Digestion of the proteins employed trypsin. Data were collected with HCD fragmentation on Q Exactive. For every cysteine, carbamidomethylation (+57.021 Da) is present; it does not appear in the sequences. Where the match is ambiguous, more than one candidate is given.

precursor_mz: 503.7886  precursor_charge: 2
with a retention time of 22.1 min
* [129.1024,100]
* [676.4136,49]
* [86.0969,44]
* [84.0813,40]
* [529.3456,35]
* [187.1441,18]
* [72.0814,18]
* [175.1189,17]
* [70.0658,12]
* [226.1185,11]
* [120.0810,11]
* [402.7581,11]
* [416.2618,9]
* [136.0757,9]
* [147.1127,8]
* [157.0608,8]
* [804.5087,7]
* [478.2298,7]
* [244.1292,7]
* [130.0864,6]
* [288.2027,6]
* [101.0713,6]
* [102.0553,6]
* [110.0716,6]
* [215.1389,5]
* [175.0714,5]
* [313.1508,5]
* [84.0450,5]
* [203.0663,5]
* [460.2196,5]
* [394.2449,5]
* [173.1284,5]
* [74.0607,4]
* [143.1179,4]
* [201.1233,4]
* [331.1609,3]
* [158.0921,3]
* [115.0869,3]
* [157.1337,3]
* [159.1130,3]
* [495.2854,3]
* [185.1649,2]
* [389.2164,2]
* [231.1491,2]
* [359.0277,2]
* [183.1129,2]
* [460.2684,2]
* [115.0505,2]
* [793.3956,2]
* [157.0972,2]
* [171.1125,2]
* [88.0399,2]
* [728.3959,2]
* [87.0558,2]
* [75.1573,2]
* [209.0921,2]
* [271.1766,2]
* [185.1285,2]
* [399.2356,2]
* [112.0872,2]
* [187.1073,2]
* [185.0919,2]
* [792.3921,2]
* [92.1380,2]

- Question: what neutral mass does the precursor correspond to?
  By the relation M = (m/z − 1.00728) × 2, M is 1005.563 Da.

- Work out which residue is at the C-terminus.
  R (arginine).

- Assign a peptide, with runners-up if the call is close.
  1) SDKFLQLR (99%)

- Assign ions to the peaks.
  imm Q-NH3 84.0450, imm K-NH3 84.0813, imm L/I 86.0969, imm D 88.0399, imm Q 101.0713, imm R-NH3 112.0872, imm F 120.0810, y1-NH3 158.0921, a2 175.0714, y1 175.1189, b2 203.0663, DK internal 244.1292, y2-NH3 271.1766, y2 288.2027, b3-H2O 313.1508, b3 331.1609, FLQ internal 389.2164, y6-NH3(2+) 394.2449, y3-NH3 399.2356, y6(2+) 402.7581, y3 416.2618, b4-H2O 460.2196, y7(2+) 460.2684, b4 478.2298, y4 529.3456, y5 676.4136, y6 804.5087

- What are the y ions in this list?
  y1, y2, y3, y4, y5, y6 and y7.

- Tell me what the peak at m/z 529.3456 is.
  m/z 529.3456, ion y4, the last 4 residues (LQLR), charge 1+.

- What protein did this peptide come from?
  UDP-4-keto-6-deoxy-N-acetylglucosamine 4-aminotransferase (Cthe_2221, A3DHJ4, Acetivibrio thermocellus), residues 259 to 266.

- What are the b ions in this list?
  b2, b3 and b4.